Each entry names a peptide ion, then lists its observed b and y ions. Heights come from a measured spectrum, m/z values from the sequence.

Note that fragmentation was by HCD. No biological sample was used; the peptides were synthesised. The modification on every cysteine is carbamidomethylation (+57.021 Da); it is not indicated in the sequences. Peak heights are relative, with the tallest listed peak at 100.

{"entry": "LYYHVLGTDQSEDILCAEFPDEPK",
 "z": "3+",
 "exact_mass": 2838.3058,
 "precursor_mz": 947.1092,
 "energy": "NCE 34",
 "peakList": [[147.113,20,"y1"],[244.166,74,"y2"],[277.155,8,"b2"],[373.208,12,"y3"],[577.277,23,"b4"],[585.288,100,"y5"],[595.796,5,"b10++"],[676.345,41,"b5"],[732.356,41,"y6"],[761.346,12,"b13++"],[789.429,29,"b6"],[846.451,7,"b7"],[861.399,23,"y7"],[932.436,37,"y8"],[1062.526,14,"b9"],[1092.467,47,"y9"],[1190.584,15,"b10"],[1205.551,31,"y10"],[1406.659,6,"b12"],[1433.662,6,"y12"],[1521.686,29,"b13"],[1634.770,9,"b14"],[1747.854,7,"b15"]]}

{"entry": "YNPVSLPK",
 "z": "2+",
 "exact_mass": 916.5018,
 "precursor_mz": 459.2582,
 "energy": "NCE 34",
 "peakList": [[147.113,54,"y1"],[244.166,100,"y2"],[278.114,36,"b2"],[320.705,32,"y6++"],[357.250,10,"y3"],[444.282,37,"y4"],[543.350,21,"y5"],[640.403,98,"y6"],[754.446,5,"y7"],[771.404,6,"b7"]]}

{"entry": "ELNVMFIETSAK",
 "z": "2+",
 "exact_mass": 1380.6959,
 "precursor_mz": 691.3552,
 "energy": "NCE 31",
 "peakList": [[147.113,86,"y1"],[218.150,24,"y2"],[243.134,62,"b2"],[305.182,20,"y3"],[357.177,55,"b3"],[398.216,18,"y7++"],[406.230,45,"y4"],[456.245,11,"b4"],[513.270,1,"y9++"],[535.272,29,"y5"],[587.286,6,"b5"],[648.356,37,"y6"],[795.425,98,"y7"],[926.465,100,"y8"],[1025.534,40,"y9"],[1077.529,8,"b9"],[1139.577,25,"y10"]]}

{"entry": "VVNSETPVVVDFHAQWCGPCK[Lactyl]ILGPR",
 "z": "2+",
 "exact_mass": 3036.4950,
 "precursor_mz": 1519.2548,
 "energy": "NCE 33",
 "peakList": [[175.119,28,"y1"],[199.144,84,"b2"],[272.172,39,"y2"],[313.187,76,"b3"],[329.193,100,"y3"],[400.219,38,"b4"],[442.277,56,"y4"],[529.262,21,"b5"],[555.361,38,"y5"],[630.309,72,"b6"],[727.362,31,"b7"],[755.477,21,"y6"],[826.430,34,"b8"],[925.499,27,"b9"],[1007.475,28,"y16++"],[1069.582,68,"y9"],[1423.722,28,"b13"],[1622.817,19,"b15"],[2013.942,75,"y16"]]}

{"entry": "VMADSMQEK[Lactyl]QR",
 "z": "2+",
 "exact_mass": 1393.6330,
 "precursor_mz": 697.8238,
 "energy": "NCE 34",
 "peakList": [[175.119,18,"y1"],[231.116,38,"b2"],[302.153,6,"b3"],[303.178,10,"y2"],[417.180,2,"b4"],[489.737,1,"y7++"],[503.294,19,"y3"],[504.212,3,"b5"],[632.336,24,"y4"],[760.395,33,"y5"],[891.435,28,"y6"],[978.467,54,"y7"],[1093.494,48,"y8"],[1164.531,100,"y9"],[1295.572,13,"y10"]]}

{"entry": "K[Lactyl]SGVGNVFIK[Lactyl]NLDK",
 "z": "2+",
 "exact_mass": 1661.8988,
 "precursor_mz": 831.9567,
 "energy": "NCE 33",
 "peakList": [[147.113,19,"y1"],[262.140,22,"y2"],[288.155,54,"b2"],[345.177,100,"b3"],[375.224,15,"y3"],[444.245,22,"b4"],[489.267,52,"y4"],[501.267,6,"b5"],[615.310,10,"b6"],[689.383,77,"y5"],[714.378,12,"b7"],[802.467,39,"y6"],[861.446,3,"b8"],[949.535,88,"y7"],[974.531,5,"b9"],[1048.604,24,"y8"],[1162.647,20,"y9"],[1219.668,89,"y10"],[1318.737,10,"y11"],[1375.758,36,"y12"],[1462.790,21,"y13"]]}

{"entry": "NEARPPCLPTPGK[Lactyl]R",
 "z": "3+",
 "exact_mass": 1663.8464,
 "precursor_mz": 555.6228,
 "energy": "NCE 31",
 "peakList": [[175.119,55,"y1"],[244.093,68,"b2"],[265.158,27,"y4++"],[284.646,12,"b5++"],[315.130,2,"b3"],[364.208,31,"y6++"],[375.235,11,"y2"],[413.187,1,"b7++"],[432.257,7,"y3"],[469.729,14,"b8++"],[471.231,19,"b4"],[529.309,55,"y4"],[630.357,10,"y5"],[711.388,4,"y12++"],[727.410,100,"y6"],[775.909,1,"y13++"],[825.367,1,"b7"],[840.494,9,"y7"],[938.451,1,"b8"],[1290.626,3,"b12"]]}

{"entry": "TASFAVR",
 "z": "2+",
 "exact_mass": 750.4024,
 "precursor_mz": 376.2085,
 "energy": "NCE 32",
 "peakList": [[173.092,100,"b2"],[175.119,51,"y1"],[246.650,1,"y4++"],[260.124,9,"b3"],[274.187,16,"y2"],[345.224,38,"y3"],[478.230,1,"b5"],[492.293,21,"y4"],[579.325,79,"y5"],[650.362,8,"y6"]]}

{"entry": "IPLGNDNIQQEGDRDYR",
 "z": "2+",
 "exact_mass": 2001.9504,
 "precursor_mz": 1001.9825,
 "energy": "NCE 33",
 "peakList": [[175.119,16,"y1"],[211.144,9,"b2"],[338.182,100,"y2"],[453.209,7,"y3"],[609.310,12,"y4"],[610.320,10,"b6"],[697.326,24,"y11++"],[724.362,4,"b7"],[781.359,5,"y6"],[837.446,4,"b8"],[840.372,3,"y14++"],[896.914,5,"y15++"],[945.440,15,"y16++"],[1166.518,2,"y9"],[1222.606,2,"b11"],[1393.646,3,"y11"],[1394.655,6,"b13"],[1550.756,2,"b14"],[1665.783,26,"b15"]]}

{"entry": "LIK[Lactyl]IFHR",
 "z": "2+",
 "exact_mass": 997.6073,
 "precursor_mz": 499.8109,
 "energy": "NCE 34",
 "peakList": [[175.119,38,"y1"],[227.175,8,"b2"],[312.178,13,"y2"],[386.727,17,"y5++"],[427.292,18,"b3"],[443.269,10,"y6++"],[459.246,32,"y3"],[572.330,55,"y4"],[772.446,100,"y5"],[885.531,12,"y6"]]}

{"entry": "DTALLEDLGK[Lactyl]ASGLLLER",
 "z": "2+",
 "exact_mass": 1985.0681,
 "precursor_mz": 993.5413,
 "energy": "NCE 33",
 "peakList": [[175.119,19,"y1"],[217.082,5,"b2"],[288.119,54,"b3"],[304.162,11,"y2"],[401.203,36,"b4"],[417.246,18,"y3"],[514.287,12,"b5"],[530.330,14,"y4"],[643.330,5,"b6"],[643.414,3,"y5"],[700.435,19,"y6"],[758.357,6,"b7"],[787.467,40,"y7"],[858.504,56,"y8"],[871.441,3,"b8"],[928.462,3,"b9"],[1058.620,25,"y9"],[1115.642,100,"y10"],[1128.578,3,"b10"],[1228.726,36,"y11"],[1343.753,48,"y12"],[1472.796,54,"y13"],[1585.880,32,"y14"],[1698.964,3,"y15"],[1770.001,1,"y16"]]}